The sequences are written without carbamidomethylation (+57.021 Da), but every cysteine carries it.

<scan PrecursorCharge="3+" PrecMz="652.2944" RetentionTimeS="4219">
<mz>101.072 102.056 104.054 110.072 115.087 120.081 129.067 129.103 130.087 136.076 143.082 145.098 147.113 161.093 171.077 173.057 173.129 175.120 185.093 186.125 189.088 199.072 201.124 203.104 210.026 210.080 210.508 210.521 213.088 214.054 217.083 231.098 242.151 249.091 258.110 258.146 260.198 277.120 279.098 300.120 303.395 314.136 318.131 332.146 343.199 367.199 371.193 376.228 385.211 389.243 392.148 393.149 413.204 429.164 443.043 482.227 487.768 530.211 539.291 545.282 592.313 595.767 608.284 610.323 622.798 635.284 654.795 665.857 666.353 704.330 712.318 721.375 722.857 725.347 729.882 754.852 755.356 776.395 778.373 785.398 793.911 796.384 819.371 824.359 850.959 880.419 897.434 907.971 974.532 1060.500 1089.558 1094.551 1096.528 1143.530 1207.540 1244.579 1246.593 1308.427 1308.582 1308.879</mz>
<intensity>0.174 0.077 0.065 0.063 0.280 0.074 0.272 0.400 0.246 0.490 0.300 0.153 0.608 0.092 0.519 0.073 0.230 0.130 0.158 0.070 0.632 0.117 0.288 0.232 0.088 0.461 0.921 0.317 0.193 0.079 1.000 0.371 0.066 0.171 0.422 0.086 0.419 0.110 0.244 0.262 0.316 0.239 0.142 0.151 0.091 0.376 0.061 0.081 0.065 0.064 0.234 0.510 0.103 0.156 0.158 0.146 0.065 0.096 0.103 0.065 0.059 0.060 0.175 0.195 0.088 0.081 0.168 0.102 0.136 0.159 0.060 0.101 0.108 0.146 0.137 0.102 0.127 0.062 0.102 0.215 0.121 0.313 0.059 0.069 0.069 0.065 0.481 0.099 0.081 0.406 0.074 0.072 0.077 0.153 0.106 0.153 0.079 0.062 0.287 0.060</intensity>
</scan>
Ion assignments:
- 102.06: immonium E
- 104.05: immonium M
- 129.10: y1-H2O
- 130.09: y1-NH3
- 136.08: immonium Y
- 147.11: y1
- 189.09: a2
- 199.07: b2-H2O
- 217.08: b2
- 300.12: b3-H2O
- 314.14: internal TET-H2O
- 318.13: b3
- 332.15: internal TET
- 367.20: y3
- 429.16: b4-H2O
- 482.23: y4
- 530.21: b5-H2O
- 592.31: y5-H2O
- 610.32: y5
- 622.80: y11-CH4SO++
- 654.80: y11++
- 704.33: y12++
- 722.86: y13-CH4SO++
- 725.35: y6
- 754.85: y13++
- 755.36: y13++ isotope
- 778.37: y7-H2O
- 796.38: y7
- 819.37: y14++
- 897.43: y8
- 1060.50: y9
- 1143.53: y10-CH4SO
- 1207.54: y10
- 1244.58: y11-CH4SO
- 1308.58: y11
Rank 1: TDTETVTM(+15.99)YTADKDGYK, probability 99%
Modified residues: oxidation on M8
Monoisotopic mass: 1953.8514 Da
Explained intensity: 43%
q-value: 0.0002
Precursor neutral mass: 1953.861 Da
Order not shown by the fragments: T1-D2, G15-Y16

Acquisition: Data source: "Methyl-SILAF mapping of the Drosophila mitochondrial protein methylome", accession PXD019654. Organism of origin: Drosophila melanogaster. The digest was prepared with trypsin. Fragmentation = HCD.